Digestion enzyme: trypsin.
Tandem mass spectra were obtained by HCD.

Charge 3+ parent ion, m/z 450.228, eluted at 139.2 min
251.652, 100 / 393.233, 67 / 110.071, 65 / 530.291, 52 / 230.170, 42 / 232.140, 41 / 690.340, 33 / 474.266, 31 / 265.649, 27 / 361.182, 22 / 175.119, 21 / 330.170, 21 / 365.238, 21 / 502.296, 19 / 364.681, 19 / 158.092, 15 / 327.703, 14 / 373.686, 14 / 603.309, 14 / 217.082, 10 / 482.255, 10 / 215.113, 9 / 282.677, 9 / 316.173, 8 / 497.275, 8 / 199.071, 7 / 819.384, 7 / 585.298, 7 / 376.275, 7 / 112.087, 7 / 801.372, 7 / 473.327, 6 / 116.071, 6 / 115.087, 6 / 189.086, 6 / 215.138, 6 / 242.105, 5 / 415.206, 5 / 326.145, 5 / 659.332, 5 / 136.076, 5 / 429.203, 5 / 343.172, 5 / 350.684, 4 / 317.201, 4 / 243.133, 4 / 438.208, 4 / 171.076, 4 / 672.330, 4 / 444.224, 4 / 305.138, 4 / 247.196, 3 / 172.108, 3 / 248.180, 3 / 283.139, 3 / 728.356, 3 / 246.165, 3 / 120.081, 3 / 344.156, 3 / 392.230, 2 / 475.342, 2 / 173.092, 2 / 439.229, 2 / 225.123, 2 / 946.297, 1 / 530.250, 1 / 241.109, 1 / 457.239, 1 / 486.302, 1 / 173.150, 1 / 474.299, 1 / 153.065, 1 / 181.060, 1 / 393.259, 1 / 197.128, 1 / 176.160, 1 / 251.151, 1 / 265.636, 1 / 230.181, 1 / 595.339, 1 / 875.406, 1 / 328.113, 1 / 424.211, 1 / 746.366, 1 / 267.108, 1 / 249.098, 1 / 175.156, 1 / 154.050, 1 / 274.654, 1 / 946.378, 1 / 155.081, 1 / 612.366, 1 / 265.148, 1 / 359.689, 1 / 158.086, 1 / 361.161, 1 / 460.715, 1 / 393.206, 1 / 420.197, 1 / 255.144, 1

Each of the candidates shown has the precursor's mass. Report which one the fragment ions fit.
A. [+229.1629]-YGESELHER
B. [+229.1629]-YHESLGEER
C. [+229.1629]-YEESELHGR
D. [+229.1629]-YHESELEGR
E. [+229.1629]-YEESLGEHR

[+229.1629]-YHESELEGR (D). Matching b and y ions: 2 for A, 11 for B, 3 for C, 16 for D and 2 for E.

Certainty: 0.99
Fragment assignments: {"Imm-H": 110.071, "Imm-R-NH3": 112.087, "Imm-Y": 136.076, "y1-NH3+": 158.092, "y1+": 175.119, "internal ES-CO": 189.086, "internal ES-H2O": 199.071, "y2-NH3+": 215.113, "internal EL-CO": 215.138, "internal ES": 217.082, "internal EL-H2O": 225.123, "intact tag": 230.170, "y2+": 232.140, "internal EL": 243.133, "internal HE-H2O": 249.098, "b2++": 265.649, "internal HE": 267.108, "b3++": 330.170, "y3-H2O+": 343.172, "y3-NH3+": 344.156, "y3+": 361.182, "b4-H2O++": 364.681, "a1+": 365.238, "b4++": 373.686, "b1+": 393.233, "b5-H2O++": 429.203, "b5++": 438.208, "precursor-H2O+++": 444.224, "y4-NH3+": 457.239, "y4+": 474.266, "a2+": 502.296, "b2+": 530.291, "y5-H2O+": 585.298, "y5+": 603.309, "b3+": 659.332, "y6-H2O+": 672.330, "y6+": 690.340, "b4-H2O+": 728.356, "b4+": 746.366, "y7-H2O+": 801.372, "y7+": 819.384, "b5+": 875.406}